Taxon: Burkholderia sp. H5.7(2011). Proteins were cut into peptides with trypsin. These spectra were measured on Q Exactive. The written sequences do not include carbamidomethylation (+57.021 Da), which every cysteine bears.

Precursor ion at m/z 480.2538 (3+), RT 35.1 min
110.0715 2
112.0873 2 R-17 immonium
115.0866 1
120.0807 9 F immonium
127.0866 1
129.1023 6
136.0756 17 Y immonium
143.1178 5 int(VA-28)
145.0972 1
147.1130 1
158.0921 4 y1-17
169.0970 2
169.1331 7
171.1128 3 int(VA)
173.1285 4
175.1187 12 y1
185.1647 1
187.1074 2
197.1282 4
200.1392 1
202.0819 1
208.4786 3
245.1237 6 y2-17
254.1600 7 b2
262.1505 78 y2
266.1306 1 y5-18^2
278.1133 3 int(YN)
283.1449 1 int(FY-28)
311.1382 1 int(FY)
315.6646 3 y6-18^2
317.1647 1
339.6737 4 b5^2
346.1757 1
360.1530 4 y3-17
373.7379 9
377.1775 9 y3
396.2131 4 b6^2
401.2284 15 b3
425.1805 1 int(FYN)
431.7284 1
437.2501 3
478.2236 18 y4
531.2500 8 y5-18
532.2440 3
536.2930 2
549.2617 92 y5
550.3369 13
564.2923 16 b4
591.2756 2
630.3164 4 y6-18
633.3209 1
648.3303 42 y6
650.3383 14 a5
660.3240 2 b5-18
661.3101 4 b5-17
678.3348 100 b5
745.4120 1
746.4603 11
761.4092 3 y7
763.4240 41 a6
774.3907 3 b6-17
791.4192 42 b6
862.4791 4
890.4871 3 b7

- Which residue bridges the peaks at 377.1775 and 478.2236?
  The difference is 101.0461, which corresponds to threonine (T), residue mass 101.0477.

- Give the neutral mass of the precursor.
  1437.740 Da, calculated as (m/z − 1.00728) × 3.

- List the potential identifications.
  RPFYNIVATDSR
Estimated probability: 99%
Close rivals: none

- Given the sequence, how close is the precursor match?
  theoretical_mz=480.2528; error=+2.2 ppm.